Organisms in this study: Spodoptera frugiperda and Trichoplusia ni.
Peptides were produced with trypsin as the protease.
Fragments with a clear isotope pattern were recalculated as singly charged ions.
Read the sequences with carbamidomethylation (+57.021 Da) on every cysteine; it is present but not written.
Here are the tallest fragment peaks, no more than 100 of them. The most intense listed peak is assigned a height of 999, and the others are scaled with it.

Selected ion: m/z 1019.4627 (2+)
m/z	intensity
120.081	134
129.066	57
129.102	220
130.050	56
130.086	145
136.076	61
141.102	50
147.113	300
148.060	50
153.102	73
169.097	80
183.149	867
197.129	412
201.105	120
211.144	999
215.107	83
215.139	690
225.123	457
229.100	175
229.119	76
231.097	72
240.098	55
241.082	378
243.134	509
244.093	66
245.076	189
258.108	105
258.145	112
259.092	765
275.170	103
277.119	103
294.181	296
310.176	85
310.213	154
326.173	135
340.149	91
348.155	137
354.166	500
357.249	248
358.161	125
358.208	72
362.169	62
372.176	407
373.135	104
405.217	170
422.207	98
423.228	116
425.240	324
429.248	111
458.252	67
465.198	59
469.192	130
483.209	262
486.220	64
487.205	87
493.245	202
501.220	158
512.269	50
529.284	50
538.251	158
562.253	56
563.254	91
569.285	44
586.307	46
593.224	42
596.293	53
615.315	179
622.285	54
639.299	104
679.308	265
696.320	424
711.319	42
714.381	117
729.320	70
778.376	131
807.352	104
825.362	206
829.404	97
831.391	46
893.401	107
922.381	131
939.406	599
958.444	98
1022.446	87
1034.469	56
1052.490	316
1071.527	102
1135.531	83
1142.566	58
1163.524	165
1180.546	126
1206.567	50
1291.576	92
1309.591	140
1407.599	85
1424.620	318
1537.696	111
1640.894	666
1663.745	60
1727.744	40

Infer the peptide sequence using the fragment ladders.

Given a precursor m/z of 1019.4627 and a charge of 2+, the neutral mass equals 2036.911 Da.

y-ion ladder, read starting at the C-terminus, from H2O plus a proton (19.018):
y1 147.113: +128.095 = K
y2 294.181: +147.068 = F
y3 423.228: +129.047 = E
y4 538.251: +115.023 = D
y5 639.299: +101.048 = T
y6 696.320: +57.021 = G
y7 825.362: +129.042 = E
y8 939.406: +114.044 = N
y9 1052.490: +113.084 = L/I
y10 1180.546: +128.056 = Q
y11 1309.591: +129.045 = E
y12 1424.620: +115.029 = D
y13 1537.696: +113.076 = L/I
From the last y ion up to MH+: 500.22 = a gap of unknown composition

In the b series, reading runs from the N-terminus and begins at a proton (1.007):
b2 243.134: +242.127 = maybe E + L/I, or K + N; order not shown
b3 372.176: +129.042 = E
b4 501.220: +129.044 = E

The steps fix [gap 242.127]EELDEQLNEGTDEFK, where a mass stands for residues that they leave open. Leu and Ile weigh the same, so both are written L.

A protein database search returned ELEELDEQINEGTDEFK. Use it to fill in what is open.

242.127: EL, 242.127 by calculation
Calculated mass 2036.906 Da; observed 2036.911 Da.

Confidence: 99%
Fragment ions: 120.081 immonium F, 129.102 y1-18, 130.086 y1-17, 147.113 y1, 215.139 a2, 225.123 b2-18, 229.119 internal-LD, 231.097 internal-EE-28, 240.098 internal-EQ-18, 241.082 internal-EE-18, 243.134 b2, 244.093 internal-NE, 245.076 internal-DE, 258.108 internal-EQ, 259.092 internal-EE, 277.119 internal-EF, 294.181 y2, 340.149 internal-ELD-18, 354.166 b3-18, 358.161 internal-ELD, 372.176 b3, 373.135 internal-DEQ, 405.217 y3-18, 423.228 y3, 483.209 b4-18, 486.220 internal-LDEQ, 487.205 internal-EELD, 501.220 b4, 538.251 y4, 596.293 b5-18, 639.299 y5, 696.320 y6, 711.319 b6-18, 807.352 y7-18, 825.362 y7, 922.381 y8-17, 939.406 y8, 1034.469 y9-18, 1052.490 y9, 1163.524 y10-17, 1180.546 y10, 1291.576 y11-18, 1309.591 y11, 1407.599 y12-17, 1424.620 y12, 1537.696 y13